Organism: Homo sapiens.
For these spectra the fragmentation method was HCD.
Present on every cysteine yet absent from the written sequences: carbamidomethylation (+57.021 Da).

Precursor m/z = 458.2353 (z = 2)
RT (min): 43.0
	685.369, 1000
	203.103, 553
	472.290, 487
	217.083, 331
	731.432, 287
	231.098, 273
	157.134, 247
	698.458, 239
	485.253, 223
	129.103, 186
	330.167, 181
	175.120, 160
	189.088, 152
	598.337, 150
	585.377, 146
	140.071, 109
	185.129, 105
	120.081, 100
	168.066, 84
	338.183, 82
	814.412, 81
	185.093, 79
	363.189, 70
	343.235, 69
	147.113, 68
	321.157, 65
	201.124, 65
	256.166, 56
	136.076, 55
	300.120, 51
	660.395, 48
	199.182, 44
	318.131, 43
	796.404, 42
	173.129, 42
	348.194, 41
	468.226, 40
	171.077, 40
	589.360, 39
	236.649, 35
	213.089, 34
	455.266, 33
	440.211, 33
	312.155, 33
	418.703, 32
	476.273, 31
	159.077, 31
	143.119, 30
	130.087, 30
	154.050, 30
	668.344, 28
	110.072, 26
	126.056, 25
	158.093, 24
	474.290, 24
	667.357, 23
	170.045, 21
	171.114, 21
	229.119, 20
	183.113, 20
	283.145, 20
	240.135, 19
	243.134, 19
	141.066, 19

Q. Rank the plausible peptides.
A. TESLFYR (prob. 99%)

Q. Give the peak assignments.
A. 120.081 = imm(F), 136.076 = imm(Y), 158.093 = y1-NH3, 173.129 = int. SL-CO, 175.120 = y1, 183.113 = int. SL-H2O, 189.088 = int. ES-CO, 201.124 = int. SL, 203.103 = a2, 213.089 = b2-H2O, 217.083 = int. ES, 231.098 = b2, 300.120 = b3-H2O, 312.155 = int. ESL-H2O, 318.131 = b3, 321.157 = y2-NH3, 330.167 = int. ESL, 338.183 = y2, 348.194 = int. SLF, 468.226 = y3-NH3, 485.253 = y3, 598.337 = y4, 667.357 = y5-H2O, 668.344 = y5-NH3, 685.369 = y5, 796.404 = y6-H2O, 814.412 = y6

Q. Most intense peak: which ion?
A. The signal at m/z 685.369 is annotated y5: the last 5 residues (SLFYR), charge 1+.